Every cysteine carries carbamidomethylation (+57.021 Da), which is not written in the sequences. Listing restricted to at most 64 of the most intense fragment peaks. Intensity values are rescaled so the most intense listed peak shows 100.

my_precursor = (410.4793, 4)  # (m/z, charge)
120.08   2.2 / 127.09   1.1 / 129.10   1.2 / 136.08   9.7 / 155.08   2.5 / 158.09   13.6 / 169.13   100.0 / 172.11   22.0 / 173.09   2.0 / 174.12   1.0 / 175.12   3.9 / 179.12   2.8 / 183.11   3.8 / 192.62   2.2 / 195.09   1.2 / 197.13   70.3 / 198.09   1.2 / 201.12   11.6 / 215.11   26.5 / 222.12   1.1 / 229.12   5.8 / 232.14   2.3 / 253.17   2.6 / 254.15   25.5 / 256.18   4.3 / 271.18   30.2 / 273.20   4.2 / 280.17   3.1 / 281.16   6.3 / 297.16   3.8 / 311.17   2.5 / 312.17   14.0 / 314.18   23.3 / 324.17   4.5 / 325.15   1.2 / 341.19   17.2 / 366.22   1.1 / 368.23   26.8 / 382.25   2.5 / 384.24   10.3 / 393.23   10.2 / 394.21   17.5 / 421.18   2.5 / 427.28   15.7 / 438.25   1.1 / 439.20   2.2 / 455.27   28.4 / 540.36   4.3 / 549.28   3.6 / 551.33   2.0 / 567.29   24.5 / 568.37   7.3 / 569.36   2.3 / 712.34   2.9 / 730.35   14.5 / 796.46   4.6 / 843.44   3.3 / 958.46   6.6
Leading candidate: RVQALLDIYPEGHK (prob. 99%)
Modifications: none
Monoisotopic mass: 1637.8889 Da
Precursor error: -0.5 ppm
Matched intensity: 26%
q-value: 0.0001
Source protein: NADH dehydrogenase [ubiquinone] flavoprotein 2, mitochondrial-like (LOC113497892, A0A7E5VZG6)
Location: 55-68
Neutral mass: 1637.888 Da
Matched peaks:
* 341.19 = y3
* 567.29 = y5
* 730.35 = y6
* 843.44 = y7
* 958.46 = y8
* 256.18 = b2
* 384.24 = b3
* 192.62 = b3²⁺
* 455.27 = b4
* 796.46 = b7
* 129.10 = y1-H2O
* 324.17 = y3-NH3
* 549.28 = y5-H2O
* 712.34 = y6-H2O
* 120.08 = b2-NH3²⁺
* 366.22 = b3-H2O
* 438.25 = b4-NH3
* 551.33 = b5-NH3
* 427.28 = a4
* 421.18 = internal PEGH
* 136.08 = immonium Y

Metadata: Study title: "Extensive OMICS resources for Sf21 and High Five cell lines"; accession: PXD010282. The study's record names Spodoptera frugiperda and Trichoplusia ni. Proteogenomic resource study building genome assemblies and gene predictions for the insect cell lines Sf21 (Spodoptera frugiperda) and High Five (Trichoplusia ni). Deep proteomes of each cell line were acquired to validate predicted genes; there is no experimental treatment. Cell pellets lysed by sonication in RapiGest, reduced/alkylated, TCA precipitated, LysC/trypsin digested, HLB desalted, offline high-pH RP fractionation into 10 pooled fractions; nanoLC-MS/MS DDA HCD on Orbitrap Fusion Lumos. Conditions of this sample: strain: High Five; material: cells; extract: tryptic peptides, high pH reversed-phase prefractionated; method: MaxQuant Andromeda peak list, HCD FTMS. Digested with trypsin. Processing: isotope clusters collapsed and converted to charge 1; other peaks left as measured.